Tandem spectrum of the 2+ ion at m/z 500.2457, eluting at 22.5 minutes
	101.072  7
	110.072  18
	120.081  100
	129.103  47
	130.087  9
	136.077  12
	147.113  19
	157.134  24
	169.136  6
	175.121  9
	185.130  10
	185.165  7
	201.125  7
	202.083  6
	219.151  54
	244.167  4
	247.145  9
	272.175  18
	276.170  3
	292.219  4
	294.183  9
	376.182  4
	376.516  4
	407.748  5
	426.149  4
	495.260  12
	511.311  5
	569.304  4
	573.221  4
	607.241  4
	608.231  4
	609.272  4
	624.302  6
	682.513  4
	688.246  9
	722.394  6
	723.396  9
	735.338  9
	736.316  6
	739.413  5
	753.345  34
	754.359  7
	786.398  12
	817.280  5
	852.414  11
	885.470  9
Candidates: {"FVEESNFK": "near certain"}
Chemical formula: C46H66N10O15 | Monoisotopic mass: 998.4709 Da | Precursor mass error: +5.9 ppm | Explained intensity: 59% | Measured neutral mass: 998.477 Da | Order not shown by the fragments: S5-N6
Marked peaks:
  120.081 imm(F)
  129.103 y1-H2O
  130.087 y1-NH3
  147.113 y1
  202.083 int SN
  219.151 a2
  247.145 b2
  276.170 y2-H2O
  294.183 y2
  495.260 y4
  624.302 y5
  735.338 y6-H2O
  736.316 y6-NH3
  753.345 y6
  852.414 y7

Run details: The sample material stems from Saccharomyces cerevisiae. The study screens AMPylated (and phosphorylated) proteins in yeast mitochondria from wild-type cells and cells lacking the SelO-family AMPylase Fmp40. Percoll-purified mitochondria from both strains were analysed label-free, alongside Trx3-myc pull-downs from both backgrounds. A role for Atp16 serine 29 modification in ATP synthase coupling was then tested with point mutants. Sample conditions: material: mitochondria; genotype: fmp40 deletion; method: Orbitrap Exploris 480, DDA positive mode. The digestion used trypsin. The method of fragmentation was HCD.